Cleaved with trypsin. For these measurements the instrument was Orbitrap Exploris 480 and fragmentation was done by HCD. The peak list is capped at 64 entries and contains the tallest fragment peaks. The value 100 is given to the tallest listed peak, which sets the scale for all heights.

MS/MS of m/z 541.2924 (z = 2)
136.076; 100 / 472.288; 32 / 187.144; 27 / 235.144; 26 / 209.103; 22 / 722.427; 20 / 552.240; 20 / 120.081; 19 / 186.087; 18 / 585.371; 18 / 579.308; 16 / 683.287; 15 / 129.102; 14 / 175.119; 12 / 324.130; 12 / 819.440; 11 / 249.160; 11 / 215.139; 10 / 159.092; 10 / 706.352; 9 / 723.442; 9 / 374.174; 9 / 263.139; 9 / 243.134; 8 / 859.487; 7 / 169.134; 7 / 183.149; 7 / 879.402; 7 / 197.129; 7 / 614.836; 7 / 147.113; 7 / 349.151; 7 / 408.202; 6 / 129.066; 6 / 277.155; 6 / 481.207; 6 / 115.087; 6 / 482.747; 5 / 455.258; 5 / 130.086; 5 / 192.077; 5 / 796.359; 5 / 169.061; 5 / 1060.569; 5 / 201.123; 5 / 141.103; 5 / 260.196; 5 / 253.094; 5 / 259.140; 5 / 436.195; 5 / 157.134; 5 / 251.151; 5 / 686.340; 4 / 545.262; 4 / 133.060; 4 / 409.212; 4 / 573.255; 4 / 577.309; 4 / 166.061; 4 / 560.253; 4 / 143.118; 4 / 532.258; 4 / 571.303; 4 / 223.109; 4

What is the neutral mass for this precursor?
1080.570 Da, which is the difference m/z − 1.00728 multiplied by 2.

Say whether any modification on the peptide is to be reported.
None.

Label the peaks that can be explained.
129.102: y1-H2O
130.086: y1-NH3
136.076: immonium Y
147.113: y1
159.092: immonium W
235.144: a2
260.196: y2
263.139: b2
374.174: int LEM
482.747: y7-H2O^2+
560.253: int LEMW
577.309: y4
706.352: y5
819.440: y6

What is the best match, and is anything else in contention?
VYLEMWIK
Posterior probability: 99%

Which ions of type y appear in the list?
y1, y2, y4, y5 and y6.

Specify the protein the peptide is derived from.
GTPase Era (era, Q1LKN2), residues 287 to 294.

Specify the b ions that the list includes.
b2.